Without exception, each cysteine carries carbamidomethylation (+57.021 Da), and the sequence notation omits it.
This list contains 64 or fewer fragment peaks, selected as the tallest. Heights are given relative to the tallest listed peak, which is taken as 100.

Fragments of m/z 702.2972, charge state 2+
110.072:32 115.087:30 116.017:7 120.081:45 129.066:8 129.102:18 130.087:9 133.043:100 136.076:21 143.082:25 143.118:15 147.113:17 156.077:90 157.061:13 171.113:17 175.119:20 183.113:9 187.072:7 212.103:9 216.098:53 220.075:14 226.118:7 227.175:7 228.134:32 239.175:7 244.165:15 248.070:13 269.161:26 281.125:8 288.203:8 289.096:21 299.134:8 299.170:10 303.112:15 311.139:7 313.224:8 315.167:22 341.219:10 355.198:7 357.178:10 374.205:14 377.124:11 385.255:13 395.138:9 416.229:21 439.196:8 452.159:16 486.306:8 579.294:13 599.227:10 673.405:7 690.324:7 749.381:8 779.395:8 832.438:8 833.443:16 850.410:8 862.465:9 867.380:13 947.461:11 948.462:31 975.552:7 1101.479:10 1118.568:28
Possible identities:
1. AACSFCQYFLH, 99%
Molecular formula: C63H86N16O17S2
Theoretical neutral mass: 1402.5798 Da
Precursor mass error: +0.0 ppm
Intensity explained: 45%
Cleavages seen: 7 of 10
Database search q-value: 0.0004
Termini: one end was not made by the enzyme
Interpreted peaks: 110.072 = immonium H | 115.087 = a2 | 120.081 = immonium F | 133.043 = immonium C(cam) | 136.076 = immonium Y | 143.082 = b2 | 156.077 = y1 | 269.161 = y2 | 303.112 = b3 | 395.138 = internal CSF | 416.229 = y3 | 439.196 = internal QYF | 452.159 = internal CQY | 579.294 = y4 | 599.227 = internal FCQY | 690.324 = y5-NH3 | 867.380 = y6 | 1101.479 = y8

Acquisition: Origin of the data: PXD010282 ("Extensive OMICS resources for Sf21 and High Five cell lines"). The study covers Spodoptera frugiperda and Trichoplusia ni. Sample conditions: strain: Sf21; material: cells; extract: tryptic peptides, high pH reversed-phase prefractionated; method: MaxQuant Andromeda peak list, HCD FTMS. The digest was prepared with trypsin. Where isotope peaks gave a fragment's charge, it was converted to its singly charged m/z.